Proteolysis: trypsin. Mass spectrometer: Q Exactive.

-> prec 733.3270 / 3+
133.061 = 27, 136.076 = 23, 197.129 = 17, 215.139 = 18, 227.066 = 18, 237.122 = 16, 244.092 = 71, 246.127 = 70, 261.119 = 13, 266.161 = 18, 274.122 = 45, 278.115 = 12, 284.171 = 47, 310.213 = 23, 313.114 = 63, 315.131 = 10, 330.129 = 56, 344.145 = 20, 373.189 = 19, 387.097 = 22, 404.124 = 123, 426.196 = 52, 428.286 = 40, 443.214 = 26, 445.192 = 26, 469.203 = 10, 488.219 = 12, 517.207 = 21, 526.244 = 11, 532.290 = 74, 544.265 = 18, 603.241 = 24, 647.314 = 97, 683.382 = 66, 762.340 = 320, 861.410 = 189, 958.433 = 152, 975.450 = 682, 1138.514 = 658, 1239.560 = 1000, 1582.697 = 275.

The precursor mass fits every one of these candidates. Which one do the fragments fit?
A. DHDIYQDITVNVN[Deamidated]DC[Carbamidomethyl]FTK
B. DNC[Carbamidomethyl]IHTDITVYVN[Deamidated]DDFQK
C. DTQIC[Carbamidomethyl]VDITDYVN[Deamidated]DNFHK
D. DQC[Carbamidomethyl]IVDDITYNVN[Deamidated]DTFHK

D, sequence DQC[Carbamidomethyl]IVDDITYNVN[Deamidated]DTFHK.

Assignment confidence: 99%
Annotation:
y(2)	284.17
y(4)	532.29
y(5)	647.31
y(6)	762.34
y(7)	861.41
y(8)	975.45
y(9)	1138.51
y(10)	1239.56
y(13)	1582.70
b(2)	244.09
b(3)	404.12
b(4)	517.21
y(2)-H2O	266.16
y(8)-NH3	958.43
b(2)-NH3	227.07
b(3)-NH3	387.10
int IT-H2O	197.13
int IT	215.14
int C[Carbamidomethyl]I-CO	246.13
int C[Carbamidomethyl]I	274.12
int YN	278.12
int VDD	330.13
int DDI	344.15
int C[Carbamidomethyl]IV	373.19
int IVDD	443.21
int DDIT	445.19
int C[Carbamidomethyl]IVD	488.22
immonium Y	136.08